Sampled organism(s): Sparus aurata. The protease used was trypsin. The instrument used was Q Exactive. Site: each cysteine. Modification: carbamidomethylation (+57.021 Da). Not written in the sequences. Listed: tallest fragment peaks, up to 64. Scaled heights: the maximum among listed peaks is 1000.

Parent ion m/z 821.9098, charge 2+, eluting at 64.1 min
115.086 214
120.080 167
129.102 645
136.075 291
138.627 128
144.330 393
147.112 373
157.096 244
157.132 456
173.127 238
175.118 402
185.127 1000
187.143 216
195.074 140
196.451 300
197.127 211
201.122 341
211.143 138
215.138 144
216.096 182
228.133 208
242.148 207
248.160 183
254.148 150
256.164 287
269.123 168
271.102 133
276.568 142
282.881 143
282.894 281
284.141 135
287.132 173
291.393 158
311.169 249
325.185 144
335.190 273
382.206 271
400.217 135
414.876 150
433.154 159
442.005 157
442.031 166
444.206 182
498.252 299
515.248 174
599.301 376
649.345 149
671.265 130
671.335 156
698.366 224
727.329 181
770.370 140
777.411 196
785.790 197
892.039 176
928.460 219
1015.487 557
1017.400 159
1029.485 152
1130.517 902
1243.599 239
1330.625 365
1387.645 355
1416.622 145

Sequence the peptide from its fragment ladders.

Precursor: m/z 821.9098; charge: 2+; neutral mass: 1641.805 Da.

y series | from C-terminus | start H2O + H+ (19.018):
y1 147.112: +128.094 = K
y2 248.160: +101.048 = T
y3 335.190: +87.030 = S
y4 498.252: +163.062 = Y
y5 599.301: +101.049 = T
y6 698.366: +99.065 = V
y8 928.460: +230.094 = a mass that would fit E + T, or M + V
y9 1015.487: +87.027 = S
y10 1130.517: +115.030 = D
y11 1243.599: +113.082 = L/I
y12 1330.625: +87.026 = S
y13 1387.645: +57.020 = G
Remainder from the last y ion to MH+: 255.17 = a mass that would fit R + V

With a proton (1.007) as the starting point, the b ladder from the N-terminus reads:
b2 185.127: +184.120 = a mass that would fit A + L/I
b3 256.164: +71.037 = A
b5 400.217: +144.053 = a mass that would fit G + S

Combined: [184.120]AGSLDS[230.094]VTYSTK. These steps give only the mass of each gap. L is written for L/I.

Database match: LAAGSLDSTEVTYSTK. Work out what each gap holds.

LA accounts for the 184.120 gap (calc. 184.121).
TE accounts for the 230.094 gap (calc. 230.090).
The peptide's calculated mass is 1641.810 Da.

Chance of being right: 0.99
Explained peaks: 185.127 b2, 1130.517 y10, 129.102 y1-H2O, 1015.487 y9, 157.132 a2, 599.301 y5, 147.112 y1, 1330.625 y12, 1387.645 y13, 201.122 int(SL), 498.252 y4, 136.075 Imm-Y, 256.164 b3, 335.190 y3, 382.206 b5-H2O, 1243.599 y11, 173.127 int(SL-CO), 698.366 y6, 928.460 y8, 248.160 y2, 216.096 int(AGS), 287.132 int(AAGS), 433.154 int(DSTE), 400.217 b5